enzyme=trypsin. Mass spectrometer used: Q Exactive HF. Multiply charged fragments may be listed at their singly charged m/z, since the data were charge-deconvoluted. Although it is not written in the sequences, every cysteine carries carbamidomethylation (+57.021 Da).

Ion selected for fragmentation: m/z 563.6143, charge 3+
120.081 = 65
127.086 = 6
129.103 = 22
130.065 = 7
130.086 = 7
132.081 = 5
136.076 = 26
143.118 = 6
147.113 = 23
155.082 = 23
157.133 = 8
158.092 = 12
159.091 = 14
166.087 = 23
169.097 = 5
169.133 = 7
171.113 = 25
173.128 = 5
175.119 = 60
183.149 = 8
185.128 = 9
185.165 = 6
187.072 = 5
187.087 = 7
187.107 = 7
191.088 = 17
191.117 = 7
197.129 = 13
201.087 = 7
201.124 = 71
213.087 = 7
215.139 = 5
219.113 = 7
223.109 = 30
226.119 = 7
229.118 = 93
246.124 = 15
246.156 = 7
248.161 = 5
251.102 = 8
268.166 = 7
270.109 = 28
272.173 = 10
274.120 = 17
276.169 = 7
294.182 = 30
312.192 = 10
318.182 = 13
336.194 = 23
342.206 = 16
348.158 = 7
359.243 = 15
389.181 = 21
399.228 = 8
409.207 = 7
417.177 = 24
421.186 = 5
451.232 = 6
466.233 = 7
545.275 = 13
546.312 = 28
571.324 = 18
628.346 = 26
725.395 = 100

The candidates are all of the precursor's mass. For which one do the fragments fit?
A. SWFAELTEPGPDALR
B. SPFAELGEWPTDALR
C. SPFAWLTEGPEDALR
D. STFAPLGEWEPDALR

A
b and y ion matches: 7 for A, 2 for B, 2 for C and 3 for D.

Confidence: 99%
Fragment assignments: imm F = 120.081 | y1-NH3 = 158.092 | imm W = 159.091 | y1 = 175.119 | a2 = 246.124 | internal GPD = 270.109 | b2 = 274.120 | internal FAE = 348.158 | y3 = 359.243 | b3 = 421.186 | y5 = 571.324 | y6 = 628.346 | y7 = 725.395